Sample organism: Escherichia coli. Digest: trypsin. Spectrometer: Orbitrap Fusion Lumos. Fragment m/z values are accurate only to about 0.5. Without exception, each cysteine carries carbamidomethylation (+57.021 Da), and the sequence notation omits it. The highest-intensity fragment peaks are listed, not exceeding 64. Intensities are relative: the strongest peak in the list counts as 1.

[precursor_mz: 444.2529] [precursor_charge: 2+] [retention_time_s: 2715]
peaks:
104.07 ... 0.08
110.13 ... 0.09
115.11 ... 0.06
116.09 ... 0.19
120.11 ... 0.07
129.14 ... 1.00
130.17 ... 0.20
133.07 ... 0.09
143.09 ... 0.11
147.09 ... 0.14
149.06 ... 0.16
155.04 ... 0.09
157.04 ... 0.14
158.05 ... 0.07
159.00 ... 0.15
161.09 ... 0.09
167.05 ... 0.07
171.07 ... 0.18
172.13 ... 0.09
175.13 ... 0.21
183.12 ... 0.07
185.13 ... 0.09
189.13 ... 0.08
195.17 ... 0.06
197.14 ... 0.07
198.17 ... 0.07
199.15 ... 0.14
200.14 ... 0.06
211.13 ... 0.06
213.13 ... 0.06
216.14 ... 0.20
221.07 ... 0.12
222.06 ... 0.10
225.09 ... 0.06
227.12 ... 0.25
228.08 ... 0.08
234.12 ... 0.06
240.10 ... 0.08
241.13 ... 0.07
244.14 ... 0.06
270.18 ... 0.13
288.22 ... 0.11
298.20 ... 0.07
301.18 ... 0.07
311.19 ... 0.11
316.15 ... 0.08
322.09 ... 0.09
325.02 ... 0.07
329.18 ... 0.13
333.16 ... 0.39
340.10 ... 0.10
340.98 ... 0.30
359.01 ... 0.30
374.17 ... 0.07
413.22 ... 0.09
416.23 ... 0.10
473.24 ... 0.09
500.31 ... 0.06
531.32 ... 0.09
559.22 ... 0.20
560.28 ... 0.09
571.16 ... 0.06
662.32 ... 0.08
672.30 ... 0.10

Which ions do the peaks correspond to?
147.09,y1+
333.16,y2+
559.22,y4+
672.30,y5+
216.14,b2+
329.18,b3+
129.14,y1-H2O+
316.15,y2-NH3+
198.17,b2-H2O+
199.15,b2-NH3+
311.19,b3-H2O+
301.18,a3+
159.00,imm(W)
560.28,y4+ isotope

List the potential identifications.
SKLPEWK (confidence 90%)

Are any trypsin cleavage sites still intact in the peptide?
1, after K2.

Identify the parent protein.
Putrescine-binding periplasmic protein PotF (potF, P31133), residues 104 to 110.

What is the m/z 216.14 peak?
m/z 216.14 is b2+: the first 2 residues (SK), charge 1+.

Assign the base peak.
m/z 129.14 = y1-H2O+; the last residue (K), charge 1+ after loss of water.